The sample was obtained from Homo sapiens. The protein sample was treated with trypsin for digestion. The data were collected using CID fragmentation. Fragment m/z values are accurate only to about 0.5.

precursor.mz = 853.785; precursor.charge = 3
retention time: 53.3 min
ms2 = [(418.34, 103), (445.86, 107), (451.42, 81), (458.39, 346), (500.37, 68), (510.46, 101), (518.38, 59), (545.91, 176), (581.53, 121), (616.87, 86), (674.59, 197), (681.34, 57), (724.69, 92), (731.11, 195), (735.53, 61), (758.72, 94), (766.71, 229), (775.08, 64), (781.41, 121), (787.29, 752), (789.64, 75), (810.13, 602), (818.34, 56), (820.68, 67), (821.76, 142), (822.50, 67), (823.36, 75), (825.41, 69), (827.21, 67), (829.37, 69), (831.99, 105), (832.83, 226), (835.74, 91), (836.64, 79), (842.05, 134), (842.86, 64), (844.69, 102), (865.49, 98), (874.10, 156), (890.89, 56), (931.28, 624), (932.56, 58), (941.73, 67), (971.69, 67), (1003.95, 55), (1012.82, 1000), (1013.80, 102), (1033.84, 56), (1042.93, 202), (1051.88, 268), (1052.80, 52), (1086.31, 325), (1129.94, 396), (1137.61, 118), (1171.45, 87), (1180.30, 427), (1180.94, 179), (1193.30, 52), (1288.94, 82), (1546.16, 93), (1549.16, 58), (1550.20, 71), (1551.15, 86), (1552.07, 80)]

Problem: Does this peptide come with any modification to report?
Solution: Yes - a TMTpro tag on K17.

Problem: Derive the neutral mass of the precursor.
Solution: The expression (m/z − 1.00728) × 3 evaluates to 2558.333 Da.

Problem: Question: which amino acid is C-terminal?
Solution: Arginine, i.e. R.

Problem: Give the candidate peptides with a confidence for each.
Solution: TVTSFYNQSAIDAAAEK[TMTpro]PSVR
How sure: 0.99

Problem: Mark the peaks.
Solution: y5^2 (445.86) | y4 (458.39) | y6^2 (510.46) | b5-H2O (518.38) | y7^2 (545.91) | y8^2 (581.53) | y9^2 (616.87) | y10^2 (674.59) | b6-H2O (681.34) | y17^3 (724.69) | y11^2 (731.11) | b14^2 (735.53) | y12^2 (766.71) | y19^3 (787.29) | y13^2 (810.13) | b16^2 (835.74) | y14^2 (874.10) | y15^2 (931.28) | y16^2 (1012.82) | b17-H2O^2 or b17-NH3^2 (1042.93) | b17^2 (1051.88) | y17^2 (1086.31) | y18^2 (1129.94) | y19^2 (1180.30) | b20^2 (1193.30)

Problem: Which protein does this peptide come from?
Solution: Branched-chain alpha-ketoacid dehydrogenase kinase (BCKDK, O14874), residues 49 to 69.

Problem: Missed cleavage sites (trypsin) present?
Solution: No site was missed.

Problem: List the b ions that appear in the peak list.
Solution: b14, b16, b17 and b20.